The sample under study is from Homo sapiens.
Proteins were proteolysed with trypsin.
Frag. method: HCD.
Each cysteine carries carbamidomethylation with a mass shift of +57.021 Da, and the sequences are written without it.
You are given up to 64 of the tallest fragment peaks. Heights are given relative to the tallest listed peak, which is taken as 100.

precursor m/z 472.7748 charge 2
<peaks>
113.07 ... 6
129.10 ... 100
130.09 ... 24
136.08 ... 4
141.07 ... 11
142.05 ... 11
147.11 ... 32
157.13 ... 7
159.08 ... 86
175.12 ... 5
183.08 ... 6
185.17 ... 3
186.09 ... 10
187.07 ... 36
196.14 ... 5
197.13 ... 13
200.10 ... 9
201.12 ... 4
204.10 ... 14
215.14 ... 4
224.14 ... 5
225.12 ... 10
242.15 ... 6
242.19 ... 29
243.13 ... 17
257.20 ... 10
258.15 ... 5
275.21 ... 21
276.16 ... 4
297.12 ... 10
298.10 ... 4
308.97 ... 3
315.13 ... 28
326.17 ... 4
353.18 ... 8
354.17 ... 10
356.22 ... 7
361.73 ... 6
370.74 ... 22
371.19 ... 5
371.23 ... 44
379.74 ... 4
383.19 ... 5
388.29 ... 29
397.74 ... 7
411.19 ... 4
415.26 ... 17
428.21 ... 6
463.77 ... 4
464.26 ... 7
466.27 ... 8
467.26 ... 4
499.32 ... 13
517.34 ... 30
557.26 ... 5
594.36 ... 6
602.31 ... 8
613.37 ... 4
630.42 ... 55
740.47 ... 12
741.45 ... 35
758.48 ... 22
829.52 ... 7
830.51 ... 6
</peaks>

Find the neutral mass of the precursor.
By the relation M = (m/z − 1.00728) × 2, M is 943.535 Da.

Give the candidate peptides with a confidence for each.
N[Deamidated]AQLELKK
Estimated probability: 99%

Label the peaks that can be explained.
129.10 is y1-H2O; 159.08 is a2; 630.42 is y5; 371.23 is y6-NH3 2+; 187.07 is b2; 741.45 is y6-NH3; 147.11 is y1; 517.34 is y4; 242.19 is internal LK; 388.29 is y3; 315.13 is b3; 130.09 is y1-NH3; 370.74 is y6-H2O 2+; 758.48 is y6; 275.21 is y2; 415.26 is y7 2+; 243.13 is internal LE; 499.32 is y4-H2O; 740.47 is y6-H2O; 257.20 is y2-H2O; 225.12 is internal LE-H2O; 297.12 is b3-H2O; 200.10 is internal AQ; 353.18 is internal QLE-H2O; 829.52 is y7; 356.22 is internal LEL; 464.26 is precursor-NH3 2+; 242.15 is internal QL; 428.21 is b4; 371.19 is internal QLE; 557.26 is b5; 298.10 is b3-NH3; 215.14 is internal LE-CO; 411.19 is b4-NH3; 379.74 is y6 2+; 463.77 is precursor-H2O 2+

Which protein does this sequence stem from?
DnaJ homolog subfamily C member 7 (DNAJC7, Q99615), residues 369 to 376.